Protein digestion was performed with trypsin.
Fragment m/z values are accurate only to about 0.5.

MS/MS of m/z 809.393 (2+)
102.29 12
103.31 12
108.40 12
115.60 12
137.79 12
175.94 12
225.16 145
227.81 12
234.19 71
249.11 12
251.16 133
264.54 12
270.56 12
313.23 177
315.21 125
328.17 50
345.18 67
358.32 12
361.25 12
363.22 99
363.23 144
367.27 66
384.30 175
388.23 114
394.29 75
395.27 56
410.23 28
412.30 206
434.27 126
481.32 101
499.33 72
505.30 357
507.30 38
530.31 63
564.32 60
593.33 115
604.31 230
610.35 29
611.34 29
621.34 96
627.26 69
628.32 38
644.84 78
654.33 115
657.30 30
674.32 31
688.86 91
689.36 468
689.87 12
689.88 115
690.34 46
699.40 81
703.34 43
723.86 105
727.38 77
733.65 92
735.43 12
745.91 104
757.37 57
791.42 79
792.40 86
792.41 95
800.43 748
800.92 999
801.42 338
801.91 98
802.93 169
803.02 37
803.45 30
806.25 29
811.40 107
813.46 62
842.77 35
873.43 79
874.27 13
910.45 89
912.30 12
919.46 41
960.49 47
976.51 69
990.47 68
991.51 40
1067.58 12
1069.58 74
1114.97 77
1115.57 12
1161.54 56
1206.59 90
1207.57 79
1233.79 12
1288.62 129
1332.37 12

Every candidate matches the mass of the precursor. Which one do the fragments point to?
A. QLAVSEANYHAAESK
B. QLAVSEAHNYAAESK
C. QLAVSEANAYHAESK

Chosen: A (QLAVSEANYHAAESK).

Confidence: 99%
Identified fragments:
234.19: y_2
363.23: y_3
434.27: y_4
505.30: y_5
919.46: y_8
990.47: y_9
1206.59: y_11
688.86: y_13²⁺
313.23: b_3
412.30: b_4
499.33: b_5
699.40: b_7
813.46: b_8
976.51: b_9
345.18: y_3-H2O
1288.62: y_12-NH3
225.16: b_2-NH3
394.29: b_4-H2O
481.32: b_5-H2O
610.35: b_6-H2O
611.34: b_6-NH3
384.30: a_4
800.43: p-H2O²⁺
991.51: y_9 13C
1207.57: y_11 13C